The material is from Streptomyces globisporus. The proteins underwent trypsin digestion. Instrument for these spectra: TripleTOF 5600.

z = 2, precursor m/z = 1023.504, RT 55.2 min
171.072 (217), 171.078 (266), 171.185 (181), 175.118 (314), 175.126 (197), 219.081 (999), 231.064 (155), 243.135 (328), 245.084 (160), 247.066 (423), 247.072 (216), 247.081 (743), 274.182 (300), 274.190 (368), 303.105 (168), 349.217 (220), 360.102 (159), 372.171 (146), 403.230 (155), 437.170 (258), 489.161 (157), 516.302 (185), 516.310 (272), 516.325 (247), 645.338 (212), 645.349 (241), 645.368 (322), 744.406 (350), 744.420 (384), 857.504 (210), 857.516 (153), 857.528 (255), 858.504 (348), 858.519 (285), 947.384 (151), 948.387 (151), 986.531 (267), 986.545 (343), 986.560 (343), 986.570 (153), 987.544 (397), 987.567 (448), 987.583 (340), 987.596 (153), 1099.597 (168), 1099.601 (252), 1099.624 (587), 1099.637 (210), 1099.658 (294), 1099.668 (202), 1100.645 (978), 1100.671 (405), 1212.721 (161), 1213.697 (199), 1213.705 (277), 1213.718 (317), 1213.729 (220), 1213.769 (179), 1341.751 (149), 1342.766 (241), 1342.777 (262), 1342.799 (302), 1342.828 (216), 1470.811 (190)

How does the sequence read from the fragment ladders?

The neutral mass of the precursor (m/z 1023.504, 2+) is 2044.993 Da.

Beginning at water plus a proton (19.018), read the y ions from the C-terminus:
y1 175.118: +156.100 = R
y2 274.190: +99.072 = V
y3 403.230: +129.040 = E
y4 516.310: +113.080 = L/I
y5 645.349: +129.039 = E
y6 744.420: +99.071 = V
y7 857.504: +113.084 = L/I
y8 986.545: +129.041 = E
y9 1099.637: +113.092 = L/I
y10 1212.721: +113.084 = L/I
y11 1341.751: +129.030 = E
y12 1470.811: +129.060 = E
Delta mass, final y ion to intact peptide (MH+): 575.19 = a gap, left open

Result: [575.19 Da]EELLELVELEVR, incomplete where a mass is shown. Each L may be isoleucine.

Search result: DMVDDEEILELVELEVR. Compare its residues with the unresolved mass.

DMVDD weighs 575.190, for the gap of 575.19.
The peptide's calculated mass is 2044.987 Da.

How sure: 99%
Ion assignments: 175.118 is y1, 274.190 is y2, 403.230 is y3, 516.310 is y4, 645.349 is y5, 744.420 is y6, 857.504 is y7, 986.545 is y8, 1099.637 is y9, 1212.721 is y10, 1341.751 is y11, 1470.811 is y12, 247.072 is b2, 947.384 is b8, 219.081 is a2, 360.102 is DDE internal, 948.387 is b8 isotope, 987.544 is y8 isotope, 1342.766 is y11 isotope